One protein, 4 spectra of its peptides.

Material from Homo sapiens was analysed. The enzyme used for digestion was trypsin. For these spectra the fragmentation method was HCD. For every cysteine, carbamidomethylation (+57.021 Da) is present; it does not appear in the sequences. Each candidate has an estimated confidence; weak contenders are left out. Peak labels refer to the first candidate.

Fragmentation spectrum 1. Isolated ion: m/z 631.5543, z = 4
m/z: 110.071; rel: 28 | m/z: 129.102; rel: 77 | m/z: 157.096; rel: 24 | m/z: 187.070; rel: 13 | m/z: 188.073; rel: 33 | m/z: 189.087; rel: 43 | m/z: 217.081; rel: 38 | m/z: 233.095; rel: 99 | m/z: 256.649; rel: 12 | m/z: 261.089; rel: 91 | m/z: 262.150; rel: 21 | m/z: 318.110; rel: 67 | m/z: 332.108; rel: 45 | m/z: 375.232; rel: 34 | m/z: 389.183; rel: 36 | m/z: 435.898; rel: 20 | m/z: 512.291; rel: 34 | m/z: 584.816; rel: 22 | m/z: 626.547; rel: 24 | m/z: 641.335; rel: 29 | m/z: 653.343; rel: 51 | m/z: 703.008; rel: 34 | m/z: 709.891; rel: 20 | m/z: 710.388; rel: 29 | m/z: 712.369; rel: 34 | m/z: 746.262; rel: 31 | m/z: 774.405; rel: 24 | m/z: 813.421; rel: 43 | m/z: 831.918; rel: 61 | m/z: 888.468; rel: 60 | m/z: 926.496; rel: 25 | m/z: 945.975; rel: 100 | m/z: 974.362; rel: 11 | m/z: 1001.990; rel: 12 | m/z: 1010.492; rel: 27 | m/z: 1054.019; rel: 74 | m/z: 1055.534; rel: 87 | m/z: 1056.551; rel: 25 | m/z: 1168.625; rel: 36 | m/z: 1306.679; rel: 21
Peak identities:
y2+ +SR 262.150
y3+ +L 375.232
y4+ +H 512.291
y4++ 256.649
y5+ +E 641.335
y6+ +A 712.369
y7+ +T 813.421
y8+ +L 926.496
y9+ +E 1055.534
y10+ +L 1168.625
y10++ 584.816
y11++ +H 653.343
y11+++ 435.898
y12++ +I 709.891
y13++ +E 774.405
y14++ +D 831.918
y15++ +L 888.468
y16++ +D 945.975
y17++ +E 1010.492
y18++ +S 1054.019
y18+++ 703.008
b2+ +ME 261.089
b3+ +G 318.110
y17-NH3++ 1001.990
a2+ 233.095
int GV-CO 129.102
int GV 157.096
int EG 187.070
int SE-CO 189.087
int SE 217.081
int SED 332.108
immonium H 110.071
y12++ isotope 710.388
Suggested sequence: MEGVSEDLDEIHLELTAEHLSR (99%)

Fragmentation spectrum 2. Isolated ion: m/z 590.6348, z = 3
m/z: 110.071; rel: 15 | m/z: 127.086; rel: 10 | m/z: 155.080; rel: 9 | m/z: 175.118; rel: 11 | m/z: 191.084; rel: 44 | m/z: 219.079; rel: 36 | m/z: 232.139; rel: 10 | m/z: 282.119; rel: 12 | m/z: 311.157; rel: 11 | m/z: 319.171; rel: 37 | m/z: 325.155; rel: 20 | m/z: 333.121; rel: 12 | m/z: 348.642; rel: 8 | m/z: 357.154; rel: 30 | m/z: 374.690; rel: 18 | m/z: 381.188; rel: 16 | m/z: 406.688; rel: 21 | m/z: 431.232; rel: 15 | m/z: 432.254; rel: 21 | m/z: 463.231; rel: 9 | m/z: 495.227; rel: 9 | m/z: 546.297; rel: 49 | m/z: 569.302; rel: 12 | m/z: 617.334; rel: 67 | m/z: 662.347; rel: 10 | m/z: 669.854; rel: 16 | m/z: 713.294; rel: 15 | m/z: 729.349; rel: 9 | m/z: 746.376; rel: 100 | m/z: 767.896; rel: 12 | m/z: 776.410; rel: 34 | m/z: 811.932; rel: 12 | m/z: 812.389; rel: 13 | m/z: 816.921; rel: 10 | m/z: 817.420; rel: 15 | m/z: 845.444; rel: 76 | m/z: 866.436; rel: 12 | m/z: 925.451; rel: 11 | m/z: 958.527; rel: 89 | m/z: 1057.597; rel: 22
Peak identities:
y1+ +R 175.118
y2+ +G 232.139
y3+ +S 319.171
y4+ +L 432.254
y5+ +N 546.297
y6+ +A 617.334
y7+ +E 746.376
y8+ +V 845.444
y9+ +L 958.527
y10+ +V 1057.597
y13++ +GSH 669.854
y15++ +NV 776.410
y16++ +A 811.932
b2+ +M(ox)A 219.079
b3+ +N 333.121
b7+ 713.294
b7++ 357.154
b8++ +V 406.688
b9+ +L 925.451
b9++ 463.231
y7-NH3+ 729.349
y15-NH3++ 767.896
b2-CH4SO+ 155.080
b7-NH3++ 348.642
a2+ 191.084
precursor-CH4SO+++ 569.302
int GSH 282.119
int VGSH 381.188
immonium H 110.071
Suggested sequence: M(ox)ANVGSHVLVEANLSGR (99%)

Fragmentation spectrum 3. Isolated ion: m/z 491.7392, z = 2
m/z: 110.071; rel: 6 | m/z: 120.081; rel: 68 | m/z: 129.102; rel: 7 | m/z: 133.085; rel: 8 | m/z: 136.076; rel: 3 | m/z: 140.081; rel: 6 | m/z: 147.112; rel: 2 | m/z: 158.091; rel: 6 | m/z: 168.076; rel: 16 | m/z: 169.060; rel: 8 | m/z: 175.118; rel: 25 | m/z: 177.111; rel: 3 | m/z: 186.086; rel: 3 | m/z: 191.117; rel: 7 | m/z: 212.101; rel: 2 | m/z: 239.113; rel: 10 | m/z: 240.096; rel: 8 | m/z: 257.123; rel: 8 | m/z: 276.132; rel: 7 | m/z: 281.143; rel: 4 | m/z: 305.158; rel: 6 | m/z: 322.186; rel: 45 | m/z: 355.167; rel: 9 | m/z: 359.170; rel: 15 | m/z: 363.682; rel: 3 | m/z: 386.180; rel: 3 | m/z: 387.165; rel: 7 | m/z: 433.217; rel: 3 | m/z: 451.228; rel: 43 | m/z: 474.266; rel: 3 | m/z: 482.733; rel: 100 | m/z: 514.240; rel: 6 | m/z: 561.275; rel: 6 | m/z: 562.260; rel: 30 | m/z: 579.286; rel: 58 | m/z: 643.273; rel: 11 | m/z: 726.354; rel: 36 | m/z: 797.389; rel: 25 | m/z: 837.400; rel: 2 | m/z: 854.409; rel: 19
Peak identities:
y1+ +R 175.118
y2+ +F 322.186
y3+ +Q(deam) 451.228
y4+ +Q 579.286
y5+ +F 726.354
y5++ 363.682
y6+ +A 797.389
y7+ +G 854.409
b2+ +QG 186.086
b3+ +A 257.123
y2-NH3+ 305.158
y3-H2O+ 433.217
y4-H2O+ 561.275
y4-NH3+ 562.260
y5-NH3++ 355.167
b2-H2O+ 168.076
b2-NH3+ 169.060
b3-H2O+ 239.113
b3-NH3+ 240.096
b4-H2O+ 386.180
b4-NH3+ 387.165
b5-H2O+ 514.240
a2+ 158.091
precursor-H2O++ 482.733
int FQ 276.132
immonium F 120.081
Suggested sequence: QGAFQQ(deam)FR (99%)

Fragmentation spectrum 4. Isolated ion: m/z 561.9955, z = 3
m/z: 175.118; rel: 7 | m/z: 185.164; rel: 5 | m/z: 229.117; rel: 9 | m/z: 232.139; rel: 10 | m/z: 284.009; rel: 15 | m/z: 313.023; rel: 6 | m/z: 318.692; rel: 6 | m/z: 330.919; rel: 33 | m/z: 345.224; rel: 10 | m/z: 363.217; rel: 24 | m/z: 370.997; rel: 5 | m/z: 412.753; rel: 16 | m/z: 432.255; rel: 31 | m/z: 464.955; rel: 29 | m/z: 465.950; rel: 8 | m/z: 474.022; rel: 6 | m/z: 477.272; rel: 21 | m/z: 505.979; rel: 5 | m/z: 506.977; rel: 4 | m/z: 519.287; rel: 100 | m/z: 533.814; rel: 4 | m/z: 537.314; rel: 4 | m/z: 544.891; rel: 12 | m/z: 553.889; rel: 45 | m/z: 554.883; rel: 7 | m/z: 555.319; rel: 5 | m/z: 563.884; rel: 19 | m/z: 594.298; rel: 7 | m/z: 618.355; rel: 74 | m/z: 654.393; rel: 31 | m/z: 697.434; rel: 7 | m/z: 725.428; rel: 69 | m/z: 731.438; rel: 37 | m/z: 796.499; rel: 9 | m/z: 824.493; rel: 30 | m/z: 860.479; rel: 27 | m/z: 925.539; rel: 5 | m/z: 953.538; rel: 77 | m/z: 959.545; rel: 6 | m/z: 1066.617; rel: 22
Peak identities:
y1+ +R 175.118
y2+ +G 232.139
y3+ +L 345.224
y4+ +S 432.255
y5+ +S 519.287
y6+ +V 618.355
y7+ +L 731.438
y8+ +E 860.479
y9+ +V 959.545
b5+ 555.319
b6+ +V 654.393
b7+ +A 725.428
b7++ 363.217
b8+ +V 824.493
b8++ 412.753
b9+ +E 953.538
b9++ 477.272
b10+ +L 1066.617
b10++ 533.814
b5-H2O+ 537.314
b6-H2O++ 318.692
a7+ 697.434
a8+ 796.499
a9+ 925.539
int VE 229.117
Suggested sequence: RPSLTVAVELVSSLGR (99%)

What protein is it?
Checkpoint protein HUS1B (HUS1B, Q8NHY5).

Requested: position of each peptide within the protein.
QGAFQQFR (60-67), MEGVSEDLDEIHLELTAEHLSR (68-89), RPSLTVAVELVSSLGR (109-124), MANVGSHVLVEANLSGR (172-188).

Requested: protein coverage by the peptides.
They cover 23% of the protein, 63 of its 278 residues.